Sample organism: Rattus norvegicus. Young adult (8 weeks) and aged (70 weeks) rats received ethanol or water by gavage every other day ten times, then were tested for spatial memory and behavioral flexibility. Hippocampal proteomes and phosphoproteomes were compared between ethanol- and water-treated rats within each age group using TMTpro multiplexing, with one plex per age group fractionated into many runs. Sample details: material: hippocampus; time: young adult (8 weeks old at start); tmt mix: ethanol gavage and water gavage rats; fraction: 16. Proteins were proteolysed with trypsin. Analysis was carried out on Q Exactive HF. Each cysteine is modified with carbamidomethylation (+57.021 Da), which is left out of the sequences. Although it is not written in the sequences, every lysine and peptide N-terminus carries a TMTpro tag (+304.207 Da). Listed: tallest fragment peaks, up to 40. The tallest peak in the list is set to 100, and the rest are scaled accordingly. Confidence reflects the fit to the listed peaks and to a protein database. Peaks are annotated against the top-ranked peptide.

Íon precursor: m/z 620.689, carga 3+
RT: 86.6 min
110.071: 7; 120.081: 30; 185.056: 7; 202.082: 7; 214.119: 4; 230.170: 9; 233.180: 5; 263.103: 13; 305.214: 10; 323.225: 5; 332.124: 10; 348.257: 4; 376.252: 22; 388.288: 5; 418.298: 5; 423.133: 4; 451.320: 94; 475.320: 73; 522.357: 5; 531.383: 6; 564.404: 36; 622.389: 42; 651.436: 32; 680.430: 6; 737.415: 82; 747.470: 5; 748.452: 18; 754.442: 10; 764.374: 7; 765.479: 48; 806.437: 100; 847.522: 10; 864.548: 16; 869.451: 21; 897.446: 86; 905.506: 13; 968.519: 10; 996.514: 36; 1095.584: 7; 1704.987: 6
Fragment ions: 451.320 is y1, 564.404 is y2, 651.436 is y3, 765.479 is y4, 864.548 is y5, 376.252 is b1, 475.320 is b2, 622.389 is b3, 737.415 is b4, 897.446 is b5, 996.514 is b6, 1095.584 is b7, 747.470 is y4-H2O, 748.452 is y4-NH3, 847.522 is y5-NH3, 348.257 is a1, 869.451 is a5, 968.519 is a6, 202.082 is internal-NS, 214.119 is internal-VN, 263.103 is internal-FD, 423.133 is internal-FDC, 120.081 is Imm-F, 305.214 is cleaved tag
Matches:
1. AVFDCVVNSLK - high
Modifications: only the fixed ones
Explained intensity: 77%
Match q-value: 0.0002
Measured neutral mass: 1859.045 Da